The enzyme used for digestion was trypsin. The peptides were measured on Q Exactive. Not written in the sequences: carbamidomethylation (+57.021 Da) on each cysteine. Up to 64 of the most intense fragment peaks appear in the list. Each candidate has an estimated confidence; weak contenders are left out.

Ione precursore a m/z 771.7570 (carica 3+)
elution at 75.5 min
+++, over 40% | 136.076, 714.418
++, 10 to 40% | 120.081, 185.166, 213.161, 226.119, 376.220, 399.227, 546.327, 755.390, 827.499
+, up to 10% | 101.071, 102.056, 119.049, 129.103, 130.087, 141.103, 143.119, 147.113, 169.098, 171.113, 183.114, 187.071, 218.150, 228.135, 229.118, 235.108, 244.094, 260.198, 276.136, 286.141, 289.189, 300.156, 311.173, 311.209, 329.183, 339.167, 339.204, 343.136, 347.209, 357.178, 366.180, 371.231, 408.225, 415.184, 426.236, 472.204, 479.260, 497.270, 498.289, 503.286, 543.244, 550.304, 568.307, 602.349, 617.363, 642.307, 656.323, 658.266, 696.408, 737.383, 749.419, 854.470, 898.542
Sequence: VLADVEGAVINGNYAIPAGLSAAK
Estimated probability: 99%
PTMs: none; Chemical formula: C103H169N27O33; Calculated monoisotopic mass: 2312.2376 Da; Mass error: +5.0 ppm; Share of listed intensity explained: 79%; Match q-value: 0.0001; Neutral mass: 2312.249 Da
Peaks accounted for:
y8	714.42
immonium Y	136.08
a2	185.17
b2	213.16
b8	755.39
internal-PAG	226.12
y9	827.50
y4	376.22
y6	546.33
b4	399.23
y10	898.54
internal-IN	228.14
y7	617.36
y1	147.11
b9	854.47
y1-H2O	129.10
internal-AV	171.11
internal-LAD	300.16
internal-PA	169.10
internal-IPAG	339.20
internal-VEGA	357.18
y2	218.15
internal-AV-CO	143.12
internal-ADV	286.14
internal-PAGLSA	497.27
internal-PAGLS	426.24
internal-VE	229.12
y1-NH3	130.09
internal-PA-CO	141.10
immonium E	102.06
internal-ADVE	415.18
y3	289.19
a4	371.23
internal-AGLS	329.18
y8-H2O	696.41
internal-YA	235.11
b5	498.29
internal-AD	187.07
b8-H2O	737.38